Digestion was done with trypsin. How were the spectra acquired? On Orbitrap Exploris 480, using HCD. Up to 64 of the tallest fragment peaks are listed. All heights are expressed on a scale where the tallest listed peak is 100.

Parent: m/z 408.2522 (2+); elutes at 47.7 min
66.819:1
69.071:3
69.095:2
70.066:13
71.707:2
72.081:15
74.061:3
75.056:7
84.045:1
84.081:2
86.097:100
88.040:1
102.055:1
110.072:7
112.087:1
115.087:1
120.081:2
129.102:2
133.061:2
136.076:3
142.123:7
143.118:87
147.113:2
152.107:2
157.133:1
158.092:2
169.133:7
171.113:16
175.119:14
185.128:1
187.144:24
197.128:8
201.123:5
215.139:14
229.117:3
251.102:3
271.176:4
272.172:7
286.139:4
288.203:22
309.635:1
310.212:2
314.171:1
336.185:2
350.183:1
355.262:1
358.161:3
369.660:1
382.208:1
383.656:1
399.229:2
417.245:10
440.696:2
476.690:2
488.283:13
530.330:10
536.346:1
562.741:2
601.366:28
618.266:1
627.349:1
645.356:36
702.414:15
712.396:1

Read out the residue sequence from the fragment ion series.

Precursor m/z = 408.2522, charge = 2+, neutral mass = 814.490 Da.

y ladder from the C-terminus, baseline water + proton = 19.018:
y1 175.119: +156.101 = R
y2 288.203: +113.084 = L/I
y3 417.245: +129.042 = E
y4 488.283: +71.038 = A
y5 601.366: +113.083 = L/I
y6 702.414: +101.048 = T
Step from the final y ion to the whole peptide (MH+): 113.08 = L/I

The matching sequence is ITLAELR, which has a calculated mass of 814.491 Da. The steps do not tell L from I, so the letters chosen there are not shown by the ladders.

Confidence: 0.95
Peaks accounted for: 74.061 = imm. T; 84.045 = imm. E-H2O; 86.097 = imm. L/I; 102.055 = imm. E; 112.087 = imm. R-NH3; 157.133 = int. LA-CO; 158.092 = y1-NH3+; 175.119 = y1+; 185.128 = int. LA; 187.144 = a2+; 197.128 = b2-H2O+; 215.139 = b2+; 271.176 = y2-NH3+; 288.203 = y2+; 310.212 = b3-H2O+; 314.171 = int. LAE; 417.245 = y3+; 488.283 = y4+; 601.366 = y5+; 702.414 = y6+